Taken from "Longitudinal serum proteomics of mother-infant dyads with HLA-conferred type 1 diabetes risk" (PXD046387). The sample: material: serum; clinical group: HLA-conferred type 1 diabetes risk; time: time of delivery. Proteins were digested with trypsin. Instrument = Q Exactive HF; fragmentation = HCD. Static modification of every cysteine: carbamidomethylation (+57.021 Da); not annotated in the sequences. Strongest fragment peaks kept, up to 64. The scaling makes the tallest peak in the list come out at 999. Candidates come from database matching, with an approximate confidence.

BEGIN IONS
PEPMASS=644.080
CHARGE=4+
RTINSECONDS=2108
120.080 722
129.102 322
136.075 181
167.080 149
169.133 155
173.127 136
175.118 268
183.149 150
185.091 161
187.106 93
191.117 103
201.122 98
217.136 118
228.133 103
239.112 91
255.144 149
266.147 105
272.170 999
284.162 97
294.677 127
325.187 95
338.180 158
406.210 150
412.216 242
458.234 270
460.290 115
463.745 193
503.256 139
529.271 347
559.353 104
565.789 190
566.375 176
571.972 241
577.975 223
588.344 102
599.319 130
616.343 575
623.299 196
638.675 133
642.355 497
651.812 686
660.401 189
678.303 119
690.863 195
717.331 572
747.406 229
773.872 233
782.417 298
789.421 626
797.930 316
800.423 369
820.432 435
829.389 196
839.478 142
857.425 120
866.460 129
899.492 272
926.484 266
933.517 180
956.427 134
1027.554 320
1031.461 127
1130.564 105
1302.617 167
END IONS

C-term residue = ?
Arginine (R).

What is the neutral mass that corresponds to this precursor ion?
(m/z − 1.00728) × 4 = 2572.291 Da.

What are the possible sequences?
KYNPIPSVQLMGN[+0.9840]GFHFLAGEPR (prob. 0.99)

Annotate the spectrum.
y2 272.170 | imm(F) 120.080 | y12^2 651.812 | y7 789.421 | b5 616.343 | y13^2 717.331 | y6 642.355 | b7 800.423 | y5 529.271 | b9 1027.554 | b7-H2O 782.417 | b8 899.492 | y4 458.234 | y1 175.118 | y8 926.484 | PSVQ internal 412.216 | y14^2 773.872 | y15-NH3^2 829.389 | y11^2 623.299 | y8^2 463.745 | y10^2 565.789 | imm(Y) 136.075 | y12 1302.617 | PS internal 185.091 | b3 406.210 | PS-H2O internal 167.080 | y2-NH3 255.144 | b4 503.256 | b5-NH3 599.319 | PSV-H2O internal 266.147 | y10 1130.564 | VQ internal 228.133 | a5 588.344 | PSV internal 284.162 | NPI internal 325.187 | SV internal 187.106

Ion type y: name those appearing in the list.
y1, y2, y4, y5, y6, y7, y8, y10, y11, y12, y13 and y14.

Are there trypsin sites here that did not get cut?
1 altogether: after K1.

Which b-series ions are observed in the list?
b3, b4, b5, b7, b8 and b9.

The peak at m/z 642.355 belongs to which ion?
The identity of the m/z 642.355 peak is y6: the last 6 residues (LAGEPR), charge 1+.